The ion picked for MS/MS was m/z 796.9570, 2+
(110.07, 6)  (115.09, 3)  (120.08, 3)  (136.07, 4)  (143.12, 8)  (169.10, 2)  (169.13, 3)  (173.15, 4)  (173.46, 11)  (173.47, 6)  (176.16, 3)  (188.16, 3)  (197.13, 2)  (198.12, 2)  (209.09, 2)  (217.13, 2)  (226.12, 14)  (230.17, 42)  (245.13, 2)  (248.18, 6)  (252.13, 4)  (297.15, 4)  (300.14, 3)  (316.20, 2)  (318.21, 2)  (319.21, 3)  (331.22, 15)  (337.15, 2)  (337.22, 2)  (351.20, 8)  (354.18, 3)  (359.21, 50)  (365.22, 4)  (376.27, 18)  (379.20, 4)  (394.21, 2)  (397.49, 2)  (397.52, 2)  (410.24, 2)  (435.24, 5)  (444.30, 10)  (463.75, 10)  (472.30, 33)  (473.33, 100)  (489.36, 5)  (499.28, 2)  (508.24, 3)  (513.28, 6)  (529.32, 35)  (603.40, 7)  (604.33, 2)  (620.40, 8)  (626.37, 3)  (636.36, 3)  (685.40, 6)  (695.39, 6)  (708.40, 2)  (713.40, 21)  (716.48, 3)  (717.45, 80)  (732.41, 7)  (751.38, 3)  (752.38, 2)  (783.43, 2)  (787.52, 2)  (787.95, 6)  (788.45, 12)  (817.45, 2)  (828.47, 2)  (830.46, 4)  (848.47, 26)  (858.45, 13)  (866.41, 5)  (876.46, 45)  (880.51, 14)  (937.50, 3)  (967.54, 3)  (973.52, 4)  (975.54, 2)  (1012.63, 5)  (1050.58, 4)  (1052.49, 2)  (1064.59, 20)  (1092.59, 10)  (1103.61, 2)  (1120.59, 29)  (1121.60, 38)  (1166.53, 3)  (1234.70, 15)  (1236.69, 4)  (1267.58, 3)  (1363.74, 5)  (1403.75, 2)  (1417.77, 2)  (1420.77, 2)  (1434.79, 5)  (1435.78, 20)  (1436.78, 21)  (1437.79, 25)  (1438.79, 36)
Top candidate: [+229.1629]-ELGPSYPFPK[+229.1629]
Match probability: 99%
Also possible: none
Modifications: a TMT 6/10/11-plex tag on the N-terminus and a TMT 6/10/11-plex tag on K10; Elemental formula: C71[13C]8H119N13[15N]2O19; Calculated monoisotopic mass: 1591.9016 Da; Precursor mass error: -1.3 ppm; Share of listed intensity explained: 63%; Protein's organism: Chaetomium thermophilum
Annotation: 376.27 y1, 473.33 y2, 620.40 y3, 717.45 y4, 880.51 y5, 967.54 y6, 1064.59 y7, 1234.70 y9, 359.21 b1, 472.30 b2, 529.32 b3, 626.37 b4, 713.40 b5, 876.46 b6, 973.52 b7, 1120.59 b8, 1103.61 y8-H2O, 695.39 b5-H2O, 858.45 b6-H2O, 331.22 a1, 444.30 a2, 685.40 a5, 848.47 a6, 1092.59 a8, 787.95 prec-H2O(2+), 217.13 internal PF-CO, 245.13 internal PF, 120.08 imm F, 136.07 imm Y, 230.17 intact tag, 788.45 prec-H2O(2+) 13C
Likely interfering peptide: [+229.1629]-YPIEHGVVTNWDDMEK[+229.1629] (3+), giving 636.36 y3, 732.41 b4, 751.38 y4, 866.41 y5, 1052.49 y6, 1166.53 y7, 1267.58 y8

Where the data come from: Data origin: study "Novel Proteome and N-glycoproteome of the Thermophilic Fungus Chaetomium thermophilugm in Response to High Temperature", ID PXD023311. This sample is of Thermochaetoides thermophila origin. Recorded for this sample: strain: CGMCC 3.17990; material: mycelium; medium: CCM medium; time: 3 days growth; temperature: 30, 50 and 55 °C mixed in one TMT set; fraction: 11. Protein digestion was performed with trypsin. Fragmentation was carried out by HCD, with Q Exactive Plus as the instrument.